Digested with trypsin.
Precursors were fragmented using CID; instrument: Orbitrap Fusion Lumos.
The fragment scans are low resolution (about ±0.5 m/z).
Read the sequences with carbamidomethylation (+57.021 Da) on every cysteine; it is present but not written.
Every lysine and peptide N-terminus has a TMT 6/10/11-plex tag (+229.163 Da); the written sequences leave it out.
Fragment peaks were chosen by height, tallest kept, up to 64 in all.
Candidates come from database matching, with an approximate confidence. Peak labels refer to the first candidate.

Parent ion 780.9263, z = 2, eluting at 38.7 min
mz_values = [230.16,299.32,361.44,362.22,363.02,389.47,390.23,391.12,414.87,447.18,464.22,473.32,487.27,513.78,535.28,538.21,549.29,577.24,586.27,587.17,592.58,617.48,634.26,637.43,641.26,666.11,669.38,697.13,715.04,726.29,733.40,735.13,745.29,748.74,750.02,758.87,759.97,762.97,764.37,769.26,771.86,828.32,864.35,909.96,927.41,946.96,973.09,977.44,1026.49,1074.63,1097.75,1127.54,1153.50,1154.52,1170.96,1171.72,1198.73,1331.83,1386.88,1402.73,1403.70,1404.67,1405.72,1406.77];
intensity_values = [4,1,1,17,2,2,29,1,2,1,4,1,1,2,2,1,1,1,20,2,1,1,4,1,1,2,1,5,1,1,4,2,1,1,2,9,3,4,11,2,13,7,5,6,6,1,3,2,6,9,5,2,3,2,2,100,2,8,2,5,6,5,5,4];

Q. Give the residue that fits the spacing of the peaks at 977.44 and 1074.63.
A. Measured gap 97.19 versus residue mass 97.05: a match to proline (P).

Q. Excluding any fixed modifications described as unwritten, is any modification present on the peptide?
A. No.

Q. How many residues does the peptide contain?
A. 12 residues long.

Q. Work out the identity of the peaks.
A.
a1	362.22
b1	390.23
b1 iso1	391.12
y4	464.22
y5	535.28
y11²⁺	586.27
y6	634.26
y7	733.40
p-H2O²⁺	771.86
b5	828.32
y8	864.35
b6	927.41
y9	977.44
b7	1026.49
y10	1074.63
b8	1097.75
y11-H2O	1153.50
y11	1171.72

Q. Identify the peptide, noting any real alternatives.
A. CPPLMVVATTSR, probability 0.99

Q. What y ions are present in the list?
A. y4, y5, y6, y7, y8, y9, y10 and y11.

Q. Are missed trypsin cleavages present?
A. It has none.

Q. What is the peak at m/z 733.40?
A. m/z 733.40 is y7: the last 7 residues (VVATTSR), charge 1+.